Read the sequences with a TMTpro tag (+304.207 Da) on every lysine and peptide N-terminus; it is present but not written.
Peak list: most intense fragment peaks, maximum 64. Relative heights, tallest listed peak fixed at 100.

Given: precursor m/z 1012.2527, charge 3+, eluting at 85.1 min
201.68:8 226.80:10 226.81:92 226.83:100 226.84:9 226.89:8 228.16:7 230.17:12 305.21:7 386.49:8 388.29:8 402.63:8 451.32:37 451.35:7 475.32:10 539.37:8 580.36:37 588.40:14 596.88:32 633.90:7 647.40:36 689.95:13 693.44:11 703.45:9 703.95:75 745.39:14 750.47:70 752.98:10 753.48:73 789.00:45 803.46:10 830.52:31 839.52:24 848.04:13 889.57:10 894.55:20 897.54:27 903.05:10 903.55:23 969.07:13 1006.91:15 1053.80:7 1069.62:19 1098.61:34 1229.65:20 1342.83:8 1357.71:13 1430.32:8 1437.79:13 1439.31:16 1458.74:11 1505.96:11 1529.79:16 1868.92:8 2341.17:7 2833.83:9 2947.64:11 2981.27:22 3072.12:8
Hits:
* GLLKGDTLVATQMSNFGLEK, 0.99
PTMs: only the fixed ones
Formula: C117[13C]21H231N27[15N]6O39S
Calculated mass: 3033.7354 Da
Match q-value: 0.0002
Protein: Phosphoglucosamine mutase (glmM, Q6MLS4)
Precursor neutral mass: 3033.736 Da
Ions assigned:
ion	m/z
intact tag	305.21
y1	451.32
b2	475.32
b5++	539.37
y2	580.36
b3	588.40
b6++	596.88
b7++	647.40
y3	693.44
b8++	703.95
y4	750.47
b9++	753.48
b10++	789.00
b11-H2O++	830.52
b11++	839.52
b12-H2O++	894.55
y5	897.54
b12++	903.55
b13++	969.07
b15++	1069.62
y7	1098.61
y8	1229.65
y9	1357.71
y10	1458.74
b9	1505.96
y11	1529.79

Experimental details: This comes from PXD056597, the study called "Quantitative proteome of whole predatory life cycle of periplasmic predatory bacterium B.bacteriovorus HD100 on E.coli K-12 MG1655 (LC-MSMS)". Organism: Bdellovibrio bacteriovorus HD100. The sample: strain: HD100 and K-12 MG1655; material: cell pellet; genotype: wild type; medium: Ca/HEPES buffer. Digested with trypsin. Which instrument? Orbitrap Fusion Lumos.